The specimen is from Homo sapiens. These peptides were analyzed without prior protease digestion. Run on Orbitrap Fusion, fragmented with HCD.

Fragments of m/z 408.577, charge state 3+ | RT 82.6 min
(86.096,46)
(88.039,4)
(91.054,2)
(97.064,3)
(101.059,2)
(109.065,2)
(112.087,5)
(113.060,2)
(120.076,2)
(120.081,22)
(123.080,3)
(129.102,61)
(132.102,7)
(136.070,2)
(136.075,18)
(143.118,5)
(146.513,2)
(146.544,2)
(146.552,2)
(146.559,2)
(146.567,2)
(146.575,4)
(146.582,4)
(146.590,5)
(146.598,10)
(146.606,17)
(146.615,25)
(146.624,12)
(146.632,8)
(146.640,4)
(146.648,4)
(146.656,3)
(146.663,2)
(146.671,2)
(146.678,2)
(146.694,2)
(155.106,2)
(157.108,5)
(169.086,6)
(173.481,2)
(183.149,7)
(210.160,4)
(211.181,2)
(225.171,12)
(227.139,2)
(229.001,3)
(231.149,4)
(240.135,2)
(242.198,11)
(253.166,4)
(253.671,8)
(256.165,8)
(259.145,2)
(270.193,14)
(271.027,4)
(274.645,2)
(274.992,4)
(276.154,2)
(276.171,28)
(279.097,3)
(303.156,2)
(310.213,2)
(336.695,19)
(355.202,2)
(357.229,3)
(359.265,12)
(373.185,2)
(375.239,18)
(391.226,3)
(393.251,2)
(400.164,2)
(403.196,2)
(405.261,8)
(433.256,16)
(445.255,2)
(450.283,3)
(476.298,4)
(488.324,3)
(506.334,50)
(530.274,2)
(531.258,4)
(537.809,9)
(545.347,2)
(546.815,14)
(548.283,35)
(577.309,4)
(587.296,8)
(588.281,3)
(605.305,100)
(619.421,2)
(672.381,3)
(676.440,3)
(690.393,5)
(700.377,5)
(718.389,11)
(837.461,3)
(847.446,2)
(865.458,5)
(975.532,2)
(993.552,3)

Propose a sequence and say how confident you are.
RLYDGLFKVI
How sure: 0.99

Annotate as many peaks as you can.
y1+	132.10
y3+	359.27
y4+	506.33
y4++	253.67
y5+	619.42
y5++	310.21
y6+	676.44
b2+	270.19
b3+	433.26
b4+	548.28
b4++	274.65
b5+	605.31
b5++	303.16
b6+	718.39
b7+	865.46
b8+	993.55
b9++	546.82
y4-H2O+	488.32
b2-NH3+	253.17
b4-H2O+	530.27
b4-NH3+	531.26
b5-H2O+	587.30
b5-NH3+	588.28
b6-H2O+	700.38
b7-H2O+	847.45
b9-H2O++	537.81
a2+	242.20
a3+	405.26
a5+	577.31
a6+	690.39
a7+	837.46
internal FK	276.17
internal YD	279.10
internal FKV	375.24
Imm-L/I	86.10
Imm-D	88.04
Imm-R-NH3	112.09
Imm-F	120.08
Imm-Y	136.08